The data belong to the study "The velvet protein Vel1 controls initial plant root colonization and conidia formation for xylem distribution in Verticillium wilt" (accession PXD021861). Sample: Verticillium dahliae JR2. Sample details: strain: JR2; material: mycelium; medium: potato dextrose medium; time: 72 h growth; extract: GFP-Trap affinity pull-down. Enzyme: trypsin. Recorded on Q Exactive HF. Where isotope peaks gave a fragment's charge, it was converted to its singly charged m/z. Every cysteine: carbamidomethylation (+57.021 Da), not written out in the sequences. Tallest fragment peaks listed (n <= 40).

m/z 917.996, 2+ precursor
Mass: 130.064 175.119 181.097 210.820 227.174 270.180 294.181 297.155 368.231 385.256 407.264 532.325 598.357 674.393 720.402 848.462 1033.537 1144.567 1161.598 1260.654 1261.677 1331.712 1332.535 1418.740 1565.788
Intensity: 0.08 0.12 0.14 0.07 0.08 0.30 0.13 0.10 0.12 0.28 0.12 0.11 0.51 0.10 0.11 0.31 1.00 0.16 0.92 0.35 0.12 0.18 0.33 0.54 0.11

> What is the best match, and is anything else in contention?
{"GVLFSAVQGQGATSFPLR": "99%"}

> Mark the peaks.
175.119 -> y1 | 270.180 -> b3 | 368.231 -> y3-17 | 385.256 -> y3 | 532.325 -> y4 | 674.393 -> b7 | 720.402 -> y6 | 848.462 -> y8 | 1033.537 -> y10 | 1144.567 -> y11-17 | 1161.598 -> y11 | 1260.654 -> y12 | 1331.712 -> y13 | 1418.740 -> y14 | 1565.788 -> y15

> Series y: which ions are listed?
y1, y3, y4, y6, y8, y10, y11, y12, y13, y14 and y15.

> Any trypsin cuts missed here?
None.

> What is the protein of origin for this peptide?
3'(2'),5'-bisphosphate nucleotidase (VDGE_10071, A0A444RLY2), residues 770 to 787; the same sequence is also encoded elsewhere (other genes: 1).

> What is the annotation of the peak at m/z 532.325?
At m/z 532.325: y4, corresponding to the last 4 residues (FPLR), charge 1+.